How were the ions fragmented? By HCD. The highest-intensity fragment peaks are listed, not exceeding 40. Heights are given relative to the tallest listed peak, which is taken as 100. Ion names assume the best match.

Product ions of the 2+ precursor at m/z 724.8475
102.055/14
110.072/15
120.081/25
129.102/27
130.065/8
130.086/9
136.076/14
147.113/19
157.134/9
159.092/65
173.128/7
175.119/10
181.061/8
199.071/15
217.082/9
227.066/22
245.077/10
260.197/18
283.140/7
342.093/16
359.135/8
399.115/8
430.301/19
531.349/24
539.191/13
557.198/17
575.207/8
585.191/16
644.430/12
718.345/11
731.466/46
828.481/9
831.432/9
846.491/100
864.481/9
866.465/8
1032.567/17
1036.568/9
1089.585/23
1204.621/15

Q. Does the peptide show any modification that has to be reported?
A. No.

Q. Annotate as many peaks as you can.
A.
147.113,y1
260.197,y2
430.301,y4
531.349,y5
644.430,y6
731.466,y7
846.491,y8
1032.567,y9
1089.585,y10
1204.621,y11
245.077,b2
129.102,y1-H2O
130.086,y1-NH3
828.481,y8-H2O
227.066,b2-H2O
342.093,b3-H2O
399.115,b4-H2O
585.191,b5-H2O
102.055,a1
217.082,a2
359.135,int(DGW)
159.092,immonium W

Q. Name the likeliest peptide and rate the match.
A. EDDGWDSLTGLLK (prob. 0.99)